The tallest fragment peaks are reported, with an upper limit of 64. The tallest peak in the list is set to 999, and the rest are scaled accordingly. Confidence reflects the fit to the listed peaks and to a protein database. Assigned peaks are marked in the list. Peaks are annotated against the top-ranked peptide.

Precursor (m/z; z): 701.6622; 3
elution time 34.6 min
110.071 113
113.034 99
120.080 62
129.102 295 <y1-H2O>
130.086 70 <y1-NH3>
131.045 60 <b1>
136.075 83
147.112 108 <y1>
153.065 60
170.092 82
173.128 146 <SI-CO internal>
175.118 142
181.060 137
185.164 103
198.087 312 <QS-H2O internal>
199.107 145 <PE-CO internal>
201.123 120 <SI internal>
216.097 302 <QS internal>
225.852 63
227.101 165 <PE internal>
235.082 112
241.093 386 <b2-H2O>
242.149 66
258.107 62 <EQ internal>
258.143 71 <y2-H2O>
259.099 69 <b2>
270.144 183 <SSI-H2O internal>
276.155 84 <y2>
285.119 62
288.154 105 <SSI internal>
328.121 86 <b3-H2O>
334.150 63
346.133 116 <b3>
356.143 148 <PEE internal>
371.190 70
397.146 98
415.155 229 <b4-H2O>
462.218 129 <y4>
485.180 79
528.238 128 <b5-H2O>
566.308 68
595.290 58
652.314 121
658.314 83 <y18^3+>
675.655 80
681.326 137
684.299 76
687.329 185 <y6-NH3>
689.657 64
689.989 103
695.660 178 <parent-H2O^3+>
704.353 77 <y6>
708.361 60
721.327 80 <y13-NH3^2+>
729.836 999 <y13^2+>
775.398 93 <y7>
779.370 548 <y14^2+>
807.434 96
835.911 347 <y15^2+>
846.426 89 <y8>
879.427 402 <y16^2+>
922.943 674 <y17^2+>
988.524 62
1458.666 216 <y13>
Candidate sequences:
* [+43.0058]-SQSSIVPEEEQAANKGEEK [fairly high]
Modifications: carbamylation on the N-terminus
Theoretical neutral mass: 2101.9764 Da
Intensity explained: 76%
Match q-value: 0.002
Protein: SWI/SNF-related matrix-associated actin-dependent regulator of chromatin subfamily E member 1 (SMARCE1, Q969G3)
Order not shown by the fragments: P7-Q11, N14-K15, G16-E17

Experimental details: Taxonomy: Homo sapiens. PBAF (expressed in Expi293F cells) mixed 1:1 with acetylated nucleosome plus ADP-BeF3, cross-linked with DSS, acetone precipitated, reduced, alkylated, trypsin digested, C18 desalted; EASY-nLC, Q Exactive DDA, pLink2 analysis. Experimental condition: strain: Expi293F; material: purified recombinant PBAF complex bound to acetylated nucleosome; treatment: DSS cross-linking with ADP-BeF3. The proteins underwent trypsin digestion. The instrument in this experiment was Q Exactive; ions were fragmented by HCD.